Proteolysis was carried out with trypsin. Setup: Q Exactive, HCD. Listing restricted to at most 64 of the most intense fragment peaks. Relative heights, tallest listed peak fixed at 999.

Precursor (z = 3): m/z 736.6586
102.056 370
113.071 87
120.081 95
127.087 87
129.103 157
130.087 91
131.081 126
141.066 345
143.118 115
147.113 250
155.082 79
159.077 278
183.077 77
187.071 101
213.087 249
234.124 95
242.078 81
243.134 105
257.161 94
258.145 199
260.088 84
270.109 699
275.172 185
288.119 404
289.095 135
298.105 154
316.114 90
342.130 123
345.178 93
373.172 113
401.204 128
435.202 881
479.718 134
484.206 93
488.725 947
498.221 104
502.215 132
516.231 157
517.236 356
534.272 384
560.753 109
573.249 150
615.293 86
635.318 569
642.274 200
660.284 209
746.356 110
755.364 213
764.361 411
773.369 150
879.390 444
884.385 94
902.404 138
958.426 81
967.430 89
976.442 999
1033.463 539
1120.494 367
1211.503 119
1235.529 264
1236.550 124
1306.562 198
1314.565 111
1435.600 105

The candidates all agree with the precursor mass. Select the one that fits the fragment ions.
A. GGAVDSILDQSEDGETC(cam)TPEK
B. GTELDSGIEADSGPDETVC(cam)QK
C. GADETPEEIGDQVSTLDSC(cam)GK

Answer: B
For the b and y ions, the match counts are 1 for A, 23 for B and 1 for C.

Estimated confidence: very high
Assignments: imm(E) (102.056); int GP-CO (127.087); y1-H2O+ (129.103); y1-NH3+ (130.087); a2+ (131.081); b2-H2O+ (141.066); y1+ (147.113); int GP (155.082); b2+ (159.077); int AD (187.071); int PD (213.087); int DSG-H2O (242.078); int EL (243.134); y2-H2O+ (257.161); y2-NH3+ (258.145); int DSG (260.088); b3-H2O+ (270.109); y2+ (275.172); b3+ (288.119); int C(cam)Q (289.095); int EAD-H2O (298.105); int EAD (316.114); int PDE (342.130); int LDSG (373.172); b4+ (401.204); y3+ (435.202); y8-H2O++ (479.718); y8++ (488.725); b5-H2O+ (498.221); b5+ (516.231); y9++ (517.236); y4+ (534.272); y10++ (560.753); y5+ (635.318); b7-H2O+ (642.274); b7+ (660.284); y6-H2O+ (746.356); b8-H2O+ (755.364); y6+ (764.361); b8+ (773.369); y7+ (879.390); b9+ (902.404); y8-H2O+ (958.426); y8+ (976.442); y9+ (1033.463); y10+ (1120.494); y11+ (1235.529); y12+ (1306.562); y13+ (1435.600)